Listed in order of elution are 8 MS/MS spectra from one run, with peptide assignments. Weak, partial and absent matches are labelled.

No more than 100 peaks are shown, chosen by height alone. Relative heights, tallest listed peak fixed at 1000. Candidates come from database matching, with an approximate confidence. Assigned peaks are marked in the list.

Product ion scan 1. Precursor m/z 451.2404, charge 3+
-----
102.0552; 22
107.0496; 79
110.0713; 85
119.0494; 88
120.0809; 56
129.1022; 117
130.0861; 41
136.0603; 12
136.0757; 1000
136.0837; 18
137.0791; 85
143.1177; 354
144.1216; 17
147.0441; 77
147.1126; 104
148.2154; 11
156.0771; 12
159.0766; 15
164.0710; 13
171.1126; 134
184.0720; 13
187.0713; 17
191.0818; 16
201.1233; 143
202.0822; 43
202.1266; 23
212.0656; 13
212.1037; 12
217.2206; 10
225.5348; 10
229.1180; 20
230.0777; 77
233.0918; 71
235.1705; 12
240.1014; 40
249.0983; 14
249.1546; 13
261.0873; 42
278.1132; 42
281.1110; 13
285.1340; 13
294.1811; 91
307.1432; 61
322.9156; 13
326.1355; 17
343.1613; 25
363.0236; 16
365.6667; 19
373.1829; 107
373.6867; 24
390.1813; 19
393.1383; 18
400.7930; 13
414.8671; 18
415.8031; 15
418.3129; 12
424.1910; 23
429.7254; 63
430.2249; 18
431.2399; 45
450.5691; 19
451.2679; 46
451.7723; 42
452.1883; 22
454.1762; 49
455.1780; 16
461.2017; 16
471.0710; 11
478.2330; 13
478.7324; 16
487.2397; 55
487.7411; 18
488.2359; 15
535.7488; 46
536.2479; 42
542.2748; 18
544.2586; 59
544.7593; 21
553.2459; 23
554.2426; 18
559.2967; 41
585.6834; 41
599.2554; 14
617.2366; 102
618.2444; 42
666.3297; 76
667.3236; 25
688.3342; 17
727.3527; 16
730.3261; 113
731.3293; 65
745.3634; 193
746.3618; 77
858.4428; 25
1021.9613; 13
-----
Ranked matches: no peptide assigned

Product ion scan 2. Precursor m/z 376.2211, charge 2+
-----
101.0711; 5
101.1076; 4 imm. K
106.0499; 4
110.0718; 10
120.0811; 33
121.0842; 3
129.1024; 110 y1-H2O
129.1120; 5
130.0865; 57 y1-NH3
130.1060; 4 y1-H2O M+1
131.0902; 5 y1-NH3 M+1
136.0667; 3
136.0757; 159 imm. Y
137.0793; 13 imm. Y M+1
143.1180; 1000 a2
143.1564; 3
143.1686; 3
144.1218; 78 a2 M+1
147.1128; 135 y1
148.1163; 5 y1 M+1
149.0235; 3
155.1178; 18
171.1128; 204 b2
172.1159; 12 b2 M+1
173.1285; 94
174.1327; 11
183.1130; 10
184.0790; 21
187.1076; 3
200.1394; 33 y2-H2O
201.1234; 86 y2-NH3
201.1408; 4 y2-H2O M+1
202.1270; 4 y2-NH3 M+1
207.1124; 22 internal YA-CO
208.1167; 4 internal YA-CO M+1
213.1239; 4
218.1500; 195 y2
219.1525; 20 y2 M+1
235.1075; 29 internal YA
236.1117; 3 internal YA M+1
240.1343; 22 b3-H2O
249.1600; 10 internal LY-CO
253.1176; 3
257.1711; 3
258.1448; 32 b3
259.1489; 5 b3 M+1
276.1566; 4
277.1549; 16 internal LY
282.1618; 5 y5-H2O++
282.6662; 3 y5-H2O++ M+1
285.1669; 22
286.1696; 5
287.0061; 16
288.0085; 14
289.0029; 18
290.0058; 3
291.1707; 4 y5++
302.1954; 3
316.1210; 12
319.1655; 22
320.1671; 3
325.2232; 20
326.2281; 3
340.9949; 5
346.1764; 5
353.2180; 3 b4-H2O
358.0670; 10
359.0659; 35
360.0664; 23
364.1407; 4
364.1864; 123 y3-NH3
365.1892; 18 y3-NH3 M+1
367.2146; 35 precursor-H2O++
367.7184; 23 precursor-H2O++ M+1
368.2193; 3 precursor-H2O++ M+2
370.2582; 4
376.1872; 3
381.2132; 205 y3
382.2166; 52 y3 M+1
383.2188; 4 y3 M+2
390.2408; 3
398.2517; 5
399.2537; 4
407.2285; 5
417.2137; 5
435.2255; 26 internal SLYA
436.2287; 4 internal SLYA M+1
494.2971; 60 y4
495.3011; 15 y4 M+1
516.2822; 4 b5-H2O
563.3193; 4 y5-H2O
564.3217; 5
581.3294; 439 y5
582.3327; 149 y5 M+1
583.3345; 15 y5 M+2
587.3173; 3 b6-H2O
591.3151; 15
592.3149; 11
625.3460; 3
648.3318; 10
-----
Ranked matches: {"GLSLYAK": 0.85, "another sequence or form": 0.15}
Chemical formula: C35H58N8O10
Share of listed intensity explained: 87%
Protein: Alpha-1-acid glycoprotein 1 (Orm1, Q60590)

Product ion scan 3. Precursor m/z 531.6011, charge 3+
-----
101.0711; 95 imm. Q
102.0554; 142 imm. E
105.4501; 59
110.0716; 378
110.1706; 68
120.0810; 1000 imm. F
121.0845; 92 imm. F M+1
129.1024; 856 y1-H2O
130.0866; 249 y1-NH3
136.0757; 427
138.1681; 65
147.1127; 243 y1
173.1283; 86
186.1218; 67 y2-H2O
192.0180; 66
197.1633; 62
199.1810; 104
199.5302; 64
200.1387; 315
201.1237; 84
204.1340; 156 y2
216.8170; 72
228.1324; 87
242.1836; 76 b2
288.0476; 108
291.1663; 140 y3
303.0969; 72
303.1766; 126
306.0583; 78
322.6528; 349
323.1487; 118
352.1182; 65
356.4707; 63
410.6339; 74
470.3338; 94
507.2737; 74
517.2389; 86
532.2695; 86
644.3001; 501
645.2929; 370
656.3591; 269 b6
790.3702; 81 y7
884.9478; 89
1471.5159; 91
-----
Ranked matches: {"KLLGEDFNQQESGK": 0.90}
Chemical formula: C68H109N19O25
Share of listed intensity explained: 44%
Protein: Coiled-coil glutamate-rich protein 2 (Ccer2, J3QPU5)

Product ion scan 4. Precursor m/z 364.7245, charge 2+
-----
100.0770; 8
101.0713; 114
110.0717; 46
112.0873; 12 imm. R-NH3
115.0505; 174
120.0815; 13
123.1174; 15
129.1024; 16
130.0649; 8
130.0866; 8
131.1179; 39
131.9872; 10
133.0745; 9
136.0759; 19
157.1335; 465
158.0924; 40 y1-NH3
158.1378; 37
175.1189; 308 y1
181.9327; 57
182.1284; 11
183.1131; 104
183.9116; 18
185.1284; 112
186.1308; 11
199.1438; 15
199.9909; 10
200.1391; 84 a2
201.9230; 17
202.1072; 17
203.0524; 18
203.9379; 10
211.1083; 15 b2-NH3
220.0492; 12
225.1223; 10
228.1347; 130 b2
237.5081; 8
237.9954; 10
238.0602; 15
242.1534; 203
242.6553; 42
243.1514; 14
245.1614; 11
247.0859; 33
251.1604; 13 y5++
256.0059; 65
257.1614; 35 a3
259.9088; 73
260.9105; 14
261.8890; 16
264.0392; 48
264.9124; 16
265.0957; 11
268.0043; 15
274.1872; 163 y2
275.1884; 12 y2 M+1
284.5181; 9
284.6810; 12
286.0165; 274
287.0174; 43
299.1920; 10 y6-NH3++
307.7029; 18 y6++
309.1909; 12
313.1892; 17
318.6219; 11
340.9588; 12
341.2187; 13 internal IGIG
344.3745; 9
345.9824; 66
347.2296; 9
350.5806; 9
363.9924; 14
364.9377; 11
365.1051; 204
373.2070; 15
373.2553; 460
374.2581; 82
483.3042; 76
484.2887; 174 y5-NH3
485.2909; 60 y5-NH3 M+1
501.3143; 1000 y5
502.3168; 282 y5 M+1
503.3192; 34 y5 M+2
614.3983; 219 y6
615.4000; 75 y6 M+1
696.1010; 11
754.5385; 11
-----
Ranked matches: {"NIGIGVR": 0.25, "another sequence or form": 0.75}

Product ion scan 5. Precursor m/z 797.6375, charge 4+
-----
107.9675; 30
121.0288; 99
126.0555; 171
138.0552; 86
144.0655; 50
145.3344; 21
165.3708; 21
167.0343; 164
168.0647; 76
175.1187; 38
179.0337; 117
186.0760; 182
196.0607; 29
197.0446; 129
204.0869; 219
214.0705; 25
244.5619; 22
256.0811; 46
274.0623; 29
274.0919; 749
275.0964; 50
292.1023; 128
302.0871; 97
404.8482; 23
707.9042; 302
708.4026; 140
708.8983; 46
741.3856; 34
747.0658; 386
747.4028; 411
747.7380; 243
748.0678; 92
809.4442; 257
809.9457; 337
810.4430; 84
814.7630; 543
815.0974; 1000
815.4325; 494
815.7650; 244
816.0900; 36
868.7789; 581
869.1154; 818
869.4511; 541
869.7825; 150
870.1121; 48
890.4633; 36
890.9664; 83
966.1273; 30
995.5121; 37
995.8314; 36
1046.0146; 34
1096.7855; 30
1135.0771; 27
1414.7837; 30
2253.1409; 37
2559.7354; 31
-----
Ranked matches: no reliable match

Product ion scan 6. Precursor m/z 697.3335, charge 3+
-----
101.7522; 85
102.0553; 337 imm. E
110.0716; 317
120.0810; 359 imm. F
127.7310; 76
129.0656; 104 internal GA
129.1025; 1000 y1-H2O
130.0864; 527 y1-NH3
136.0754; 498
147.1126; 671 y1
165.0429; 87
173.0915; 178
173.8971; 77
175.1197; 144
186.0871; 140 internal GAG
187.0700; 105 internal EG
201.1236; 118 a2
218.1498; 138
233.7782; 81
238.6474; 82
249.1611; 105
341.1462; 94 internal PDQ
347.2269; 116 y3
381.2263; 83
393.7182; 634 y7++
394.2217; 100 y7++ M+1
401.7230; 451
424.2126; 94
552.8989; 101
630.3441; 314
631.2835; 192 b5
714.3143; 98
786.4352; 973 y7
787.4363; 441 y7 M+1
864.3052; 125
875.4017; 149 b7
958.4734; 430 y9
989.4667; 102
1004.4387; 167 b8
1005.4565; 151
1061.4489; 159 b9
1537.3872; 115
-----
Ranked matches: {"LDDRMPFEGAGDPDQVSLK": 0.90}
Chemical formula: C89H140N24O32S
Share of listed intensity explained: 66%
Protein: VIP peptides (Vip, P32648)

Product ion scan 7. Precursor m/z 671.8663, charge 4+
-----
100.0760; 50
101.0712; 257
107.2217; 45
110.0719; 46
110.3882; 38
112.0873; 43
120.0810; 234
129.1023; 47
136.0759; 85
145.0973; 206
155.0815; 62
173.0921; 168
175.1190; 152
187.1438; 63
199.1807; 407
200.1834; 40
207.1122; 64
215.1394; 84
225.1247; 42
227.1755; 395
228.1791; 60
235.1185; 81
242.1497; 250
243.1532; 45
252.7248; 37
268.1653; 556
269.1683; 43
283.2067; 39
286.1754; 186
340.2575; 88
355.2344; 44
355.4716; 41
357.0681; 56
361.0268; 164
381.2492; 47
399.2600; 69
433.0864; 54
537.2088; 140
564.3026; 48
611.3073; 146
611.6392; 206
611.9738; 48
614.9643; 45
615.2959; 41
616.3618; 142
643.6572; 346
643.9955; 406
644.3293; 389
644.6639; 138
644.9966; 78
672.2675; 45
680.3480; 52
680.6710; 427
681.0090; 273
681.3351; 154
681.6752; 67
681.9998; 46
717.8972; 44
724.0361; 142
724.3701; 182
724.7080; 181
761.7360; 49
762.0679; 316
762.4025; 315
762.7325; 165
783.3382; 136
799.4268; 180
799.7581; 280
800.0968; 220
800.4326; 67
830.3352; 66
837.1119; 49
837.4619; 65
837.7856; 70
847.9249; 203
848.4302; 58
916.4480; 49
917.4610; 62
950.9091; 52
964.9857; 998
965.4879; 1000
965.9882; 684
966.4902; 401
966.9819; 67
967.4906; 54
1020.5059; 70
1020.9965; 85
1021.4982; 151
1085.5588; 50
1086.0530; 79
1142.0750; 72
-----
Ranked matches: unknown

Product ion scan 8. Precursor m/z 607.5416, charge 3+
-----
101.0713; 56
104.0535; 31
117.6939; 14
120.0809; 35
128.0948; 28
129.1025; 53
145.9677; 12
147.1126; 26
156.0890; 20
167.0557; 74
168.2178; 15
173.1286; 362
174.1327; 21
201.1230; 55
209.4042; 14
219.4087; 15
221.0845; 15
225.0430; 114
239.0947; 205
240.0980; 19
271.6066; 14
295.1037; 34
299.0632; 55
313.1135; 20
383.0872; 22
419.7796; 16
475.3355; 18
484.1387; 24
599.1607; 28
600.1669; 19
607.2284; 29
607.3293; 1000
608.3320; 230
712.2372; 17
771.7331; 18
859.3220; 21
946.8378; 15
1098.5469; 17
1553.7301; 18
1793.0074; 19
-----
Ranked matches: unassigned

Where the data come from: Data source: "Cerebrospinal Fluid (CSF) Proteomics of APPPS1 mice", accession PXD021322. This one is from Mus musculus. The study explores proteome changes in the cerebrospinal fluid of APPPS1 transgenic mice, a model of β-amyloidosis, across age and disease. The aim is to relate cerebrospinal fluid protein changes to disease-state microglia signatures. Peptides were generated by digestion with trypsin. Instrument: Q Exactive; fragmentation: HCD.